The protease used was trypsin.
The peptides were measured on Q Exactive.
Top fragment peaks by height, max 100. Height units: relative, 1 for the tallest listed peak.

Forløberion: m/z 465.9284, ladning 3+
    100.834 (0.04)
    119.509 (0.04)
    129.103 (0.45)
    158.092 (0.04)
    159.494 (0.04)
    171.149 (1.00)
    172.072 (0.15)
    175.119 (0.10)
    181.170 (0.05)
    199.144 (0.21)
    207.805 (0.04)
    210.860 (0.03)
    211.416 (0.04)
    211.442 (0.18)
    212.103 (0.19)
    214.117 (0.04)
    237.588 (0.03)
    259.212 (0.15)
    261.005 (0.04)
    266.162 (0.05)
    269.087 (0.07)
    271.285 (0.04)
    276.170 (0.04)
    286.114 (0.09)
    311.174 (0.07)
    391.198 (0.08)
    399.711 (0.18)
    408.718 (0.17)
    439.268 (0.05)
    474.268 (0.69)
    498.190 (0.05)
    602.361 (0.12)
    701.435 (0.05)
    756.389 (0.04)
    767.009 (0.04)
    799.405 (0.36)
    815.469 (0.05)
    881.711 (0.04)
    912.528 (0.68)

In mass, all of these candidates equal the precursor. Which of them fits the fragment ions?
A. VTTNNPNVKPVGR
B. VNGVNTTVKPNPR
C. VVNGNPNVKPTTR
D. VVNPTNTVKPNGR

The answer is C. For the b and y ions, the match counts are 1 for A, 3 for B, 8 for C and 2 for D.

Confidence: 99%
Peak assignments:
y1: 175.119
y2: 276.170
y4: 474.268
y5: 602.361
y6: 701.435
y7: 815.469
y8: 912.528
b2: 199.144
y1-17: 158.092
a2: 171.149
int NG: 172.072
int NP: 212.103
int VN: 214.117
int NGN: 286.114
int PNV: 311.174
int PNVK: 439.268